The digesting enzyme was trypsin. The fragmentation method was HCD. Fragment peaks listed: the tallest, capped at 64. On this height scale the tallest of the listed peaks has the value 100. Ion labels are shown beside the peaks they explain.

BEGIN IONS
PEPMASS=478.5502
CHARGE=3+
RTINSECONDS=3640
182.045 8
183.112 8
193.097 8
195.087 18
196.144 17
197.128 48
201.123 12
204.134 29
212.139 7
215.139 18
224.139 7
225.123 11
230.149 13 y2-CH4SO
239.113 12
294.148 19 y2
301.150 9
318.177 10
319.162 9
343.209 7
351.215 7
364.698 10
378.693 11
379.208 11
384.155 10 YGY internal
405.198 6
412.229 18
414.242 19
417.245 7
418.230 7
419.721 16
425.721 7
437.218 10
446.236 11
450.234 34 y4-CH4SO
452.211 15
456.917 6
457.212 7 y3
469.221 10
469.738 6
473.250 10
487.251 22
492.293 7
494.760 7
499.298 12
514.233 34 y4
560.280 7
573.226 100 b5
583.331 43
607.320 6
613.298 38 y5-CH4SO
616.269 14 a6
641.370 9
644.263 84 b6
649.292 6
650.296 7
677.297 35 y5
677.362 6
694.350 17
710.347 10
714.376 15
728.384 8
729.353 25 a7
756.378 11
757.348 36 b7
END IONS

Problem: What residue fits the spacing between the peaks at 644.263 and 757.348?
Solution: With a residue mass of 113.084, leucine or isoleucine (L/I) matches the gap of 113.085.

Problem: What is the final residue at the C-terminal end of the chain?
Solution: K = lysine.

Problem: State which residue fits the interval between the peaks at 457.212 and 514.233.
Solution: The gap is 57.021, which matches glycine (G), residue mass 57.021.

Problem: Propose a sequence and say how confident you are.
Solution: GRDEDALYGYM(+15.99)K 99%

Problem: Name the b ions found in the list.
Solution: b5, b6 and b7.

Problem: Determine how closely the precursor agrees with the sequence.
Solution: A theoretical m/z of 478.5504 puts the error at -0.4 ppm.

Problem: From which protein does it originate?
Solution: magnesium chelatase (CT1955, H2VFJ5), residues 154 to 165; number of other genes with the same peptide: 1.